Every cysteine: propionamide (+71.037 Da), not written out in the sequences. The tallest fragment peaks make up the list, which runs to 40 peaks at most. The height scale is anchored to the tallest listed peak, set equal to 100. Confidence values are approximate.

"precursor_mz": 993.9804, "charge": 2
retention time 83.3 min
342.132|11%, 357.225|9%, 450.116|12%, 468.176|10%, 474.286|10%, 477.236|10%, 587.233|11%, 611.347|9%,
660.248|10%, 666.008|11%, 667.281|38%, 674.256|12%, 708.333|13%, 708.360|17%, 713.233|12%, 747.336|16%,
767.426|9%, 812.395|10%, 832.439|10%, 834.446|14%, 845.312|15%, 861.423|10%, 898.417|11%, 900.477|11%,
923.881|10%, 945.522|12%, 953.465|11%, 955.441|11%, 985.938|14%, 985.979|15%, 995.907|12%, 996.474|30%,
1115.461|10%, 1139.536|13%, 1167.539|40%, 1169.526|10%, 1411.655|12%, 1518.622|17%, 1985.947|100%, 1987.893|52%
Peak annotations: 667.281 is y5, 1518.622 is y12, 832.439 is b7, 945.522 is b8 +L
Putative IDs:
- LLELFTDLSCNPEM[+15.9949]M[+15.9949]K (confidence 90%)
Mods: oxidation on M14 and oxidation on M15
Molecular formula: C85H139N19O29S3
Explained intensity: 11%
Cleavages seen: 4 of 15
Protein match: BRO1 domain-containing protein BROX (BROX, Q5VW32)
Residues: 43-58
Protein's organism: Homo sapiens

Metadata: Species of origin: Homo sapiens. Experimental condition: material: cerebral cortex; clinical group: chronic traumatic encephalopathy; extract: sarkosyl-insoluble fraction. Proteins were proteolysed with trypsin. Instrument used: timsTOF Pro.